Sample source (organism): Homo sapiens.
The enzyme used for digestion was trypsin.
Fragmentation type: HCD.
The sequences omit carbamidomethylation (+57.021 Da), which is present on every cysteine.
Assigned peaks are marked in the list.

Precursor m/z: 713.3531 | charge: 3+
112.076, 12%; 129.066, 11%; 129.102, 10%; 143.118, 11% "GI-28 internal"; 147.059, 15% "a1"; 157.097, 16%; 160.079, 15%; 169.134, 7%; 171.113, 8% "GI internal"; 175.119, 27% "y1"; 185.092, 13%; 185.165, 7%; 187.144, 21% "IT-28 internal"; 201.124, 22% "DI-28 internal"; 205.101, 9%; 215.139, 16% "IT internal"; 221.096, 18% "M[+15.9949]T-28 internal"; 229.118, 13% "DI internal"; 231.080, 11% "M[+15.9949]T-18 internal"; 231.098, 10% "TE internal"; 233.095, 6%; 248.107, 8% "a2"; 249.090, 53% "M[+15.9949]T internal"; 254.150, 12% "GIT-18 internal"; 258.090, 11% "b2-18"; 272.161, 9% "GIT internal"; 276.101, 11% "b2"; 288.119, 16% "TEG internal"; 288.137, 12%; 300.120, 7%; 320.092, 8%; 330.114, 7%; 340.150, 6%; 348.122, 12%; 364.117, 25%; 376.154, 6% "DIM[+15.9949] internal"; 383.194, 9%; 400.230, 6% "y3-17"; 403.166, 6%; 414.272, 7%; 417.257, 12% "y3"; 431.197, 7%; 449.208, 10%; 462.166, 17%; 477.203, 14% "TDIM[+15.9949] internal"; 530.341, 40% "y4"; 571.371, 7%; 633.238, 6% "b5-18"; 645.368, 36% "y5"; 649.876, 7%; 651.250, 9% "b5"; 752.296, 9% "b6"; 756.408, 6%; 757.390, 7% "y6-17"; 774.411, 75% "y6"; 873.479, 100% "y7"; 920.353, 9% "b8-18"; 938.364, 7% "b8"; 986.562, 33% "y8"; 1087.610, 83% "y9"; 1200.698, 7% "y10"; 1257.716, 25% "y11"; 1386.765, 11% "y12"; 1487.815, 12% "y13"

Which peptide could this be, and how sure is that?
[+43.0058]-MTDIM[+15.9949]TEGITIVEDINKR (98%)

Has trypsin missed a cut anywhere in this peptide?
1, namely after K17.

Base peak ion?
The signal at m/z 873.479 is annotated y7: the last 7 residues (VEDINKR), charge 1+.

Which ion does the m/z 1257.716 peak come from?
At m/z 1257.716: y11, corresponding to the last 11 residues (GITIVEDINKR), charge 1+.

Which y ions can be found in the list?
y1, y3, y4, y5, y6, y7, y8, y9, y10, y11, y12 and y13.